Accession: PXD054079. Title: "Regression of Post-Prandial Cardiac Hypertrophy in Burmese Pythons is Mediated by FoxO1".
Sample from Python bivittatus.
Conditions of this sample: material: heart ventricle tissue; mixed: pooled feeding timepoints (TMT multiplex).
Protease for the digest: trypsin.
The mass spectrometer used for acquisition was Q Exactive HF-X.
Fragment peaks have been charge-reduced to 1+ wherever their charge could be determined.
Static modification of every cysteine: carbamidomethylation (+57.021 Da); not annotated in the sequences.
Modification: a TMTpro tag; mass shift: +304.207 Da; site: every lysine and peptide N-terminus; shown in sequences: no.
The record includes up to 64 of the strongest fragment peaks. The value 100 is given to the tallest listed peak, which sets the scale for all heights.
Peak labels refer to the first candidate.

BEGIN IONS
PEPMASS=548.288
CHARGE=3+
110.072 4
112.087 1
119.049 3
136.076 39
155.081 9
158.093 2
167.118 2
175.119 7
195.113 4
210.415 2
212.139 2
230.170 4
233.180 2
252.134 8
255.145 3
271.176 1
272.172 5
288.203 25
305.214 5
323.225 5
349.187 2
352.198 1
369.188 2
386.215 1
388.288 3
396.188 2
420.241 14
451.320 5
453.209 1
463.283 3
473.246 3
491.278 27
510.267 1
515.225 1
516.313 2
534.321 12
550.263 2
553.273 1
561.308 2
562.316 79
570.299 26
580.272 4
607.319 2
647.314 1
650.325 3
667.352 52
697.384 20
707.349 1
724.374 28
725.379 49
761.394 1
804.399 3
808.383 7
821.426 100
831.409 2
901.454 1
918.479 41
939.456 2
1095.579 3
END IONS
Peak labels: y8 = 821.426, b3 = 562.316, y6 = 667.352, b4 = 725.379, y9 = 918.479, imm. Y = 136.076, y7 = 724.374, b2 = 491.278, y5 = 570.299, a4 = 697.384, b1 = 420.241, a3 = 534.321, int. PG = 155.081, int. PPG = 252.134, y1 = 175.119, intact tag = 305.214, y2 = 272.172, int. PP = 195.113, y8-NH3 = 804.399, a2 = 463.283, y4 = 473.246, y6-NH3 = 650.325, y2-NH3 = 255.145, int. PP-CO = 167.118, int. PPSN = 396.188, int. PGPPSN = 550.263, y3-NH3 = 369.188, int. PPGP = 349.187, y1-NH3 = 158.093, y5-NH3 = 553.273, y3 = 386.215, y7-NH3 = 707.349, imm. R-NH3 = 112.087, y9-NH3 = 901.454
Ranking: {"DAAYPPGPPSNPR": 0.99}
Modifications: only the fixed ones
Chemical formula: C67[13C]7H112N18[15N]2O22
Calculated mass: 1641.8436 Da
Intensity explained: 87%
Backbone bonds with an ion: 12 of 12
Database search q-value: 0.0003
From protein: Titin (TTN, A0A9F5I8Y1)
Residues: 19962-19974
Observed mass: 1641.842 Da